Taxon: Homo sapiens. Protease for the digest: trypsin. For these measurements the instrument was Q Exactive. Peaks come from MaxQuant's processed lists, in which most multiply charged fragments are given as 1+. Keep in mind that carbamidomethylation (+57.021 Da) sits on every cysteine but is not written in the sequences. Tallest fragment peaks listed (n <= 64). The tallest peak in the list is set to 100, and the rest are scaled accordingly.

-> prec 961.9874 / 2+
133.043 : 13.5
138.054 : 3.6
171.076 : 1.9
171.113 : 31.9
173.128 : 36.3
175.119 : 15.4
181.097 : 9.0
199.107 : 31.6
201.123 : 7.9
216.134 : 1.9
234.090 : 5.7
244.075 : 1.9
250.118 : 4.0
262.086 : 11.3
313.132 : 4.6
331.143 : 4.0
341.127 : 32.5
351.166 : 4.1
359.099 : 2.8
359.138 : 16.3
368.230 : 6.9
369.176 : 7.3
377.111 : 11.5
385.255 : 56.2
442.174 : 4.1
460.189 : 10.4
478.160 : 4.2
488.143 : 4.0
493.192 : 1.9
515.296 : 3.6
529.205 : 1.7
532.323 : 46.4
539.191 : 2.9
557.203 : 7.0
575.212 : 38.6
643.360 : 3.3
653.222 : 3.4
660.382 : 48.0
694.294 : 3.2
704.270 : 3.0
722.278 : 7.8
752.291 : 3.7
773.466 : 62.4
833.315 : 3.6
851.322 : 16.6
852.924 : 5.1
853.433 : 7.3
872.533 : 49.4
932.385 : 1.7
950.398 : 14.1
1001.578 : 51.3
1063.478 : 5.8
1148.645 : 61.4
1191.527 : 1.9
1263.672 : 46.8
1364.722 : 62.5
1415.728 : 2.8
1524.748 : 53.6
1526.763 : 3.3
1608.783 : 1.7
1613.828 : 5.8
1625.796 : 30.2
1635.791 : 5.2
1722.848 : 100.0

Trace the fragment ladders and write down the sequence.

The precursor's neutral mass is 1921.960 Da, given m/z 961.9874 and charge 2+.

y ladder, read from the C-terminal end, beginning with water plus a proton (19.018):
y1 175.119: +156.101 = R
y3 385.255: +210.136 = tentatively L/I + P, order unknown
y4 532.323: +147.068 = F
y5 660.382: +128.059 = Q
y6 773.466: +113.084 = L/I
y7 872.533: +99.067 = V
y8 1001.578: +129.045 = E
y9 1148.645: +147.067 = F
y10 1263.672: +115.027 = D
y11 1364.722: +101.050 = T
y12 1524.748: +160.026 = C(+57.02)
y13 1625.796: +101.048 = T
y14 1722.848: +97.052 = P
From the last y ion to the whole peptide (MH+): 200.12 = tentatively L/I + S, or T + V, order unknown

Combined: [200.12]PTCTDFEVLQF[210.136]R. These steps give only the mass of each gap. L stands for leucine or isoleucine, which have the same mass.

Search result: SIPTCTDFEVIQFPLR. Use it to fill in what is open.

200.12: SI, 200.116 by calculation
210.136: PL, 210.137 by calculation
Whole peptide: calculated 1921.961 Da, measured 1921.960.

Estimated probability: 0.99
Assigned peaks:
ion	m/z
y1	175.119
y3	385.255
y4	532.323
y5	660.382
y6	773.466
y7	872.533
y8	1001.578
y9	1148.645
y10	1263.672
y11	1364.722
y12	1524.748
y13	1625.796
y14	1722.848
b2	201.123
y3-NH3	368.230
y4-NH3	515.296
y5-NH3	643.360
y13-NH3	1608.783
y14-H2O^2	852.924
a2	173.128
int. PT-CO	171.113
int. PT-H2O	181.097
int. PT	199.107
int. TC-CO	234.090
int. TC-H2O	244.075
int. TC	262.086
int. PTC-H2O	341.127
int. CTD-H2O	359.099
int. PTC	359.138
int. CTD	377.111
int. TCTD	478.160
int. TDFE	493.192
int. PTCTD	575.212
int. PTCTDF	722.278
C(cam) immonium	133.043
y14-H2O^2 iso1	853.433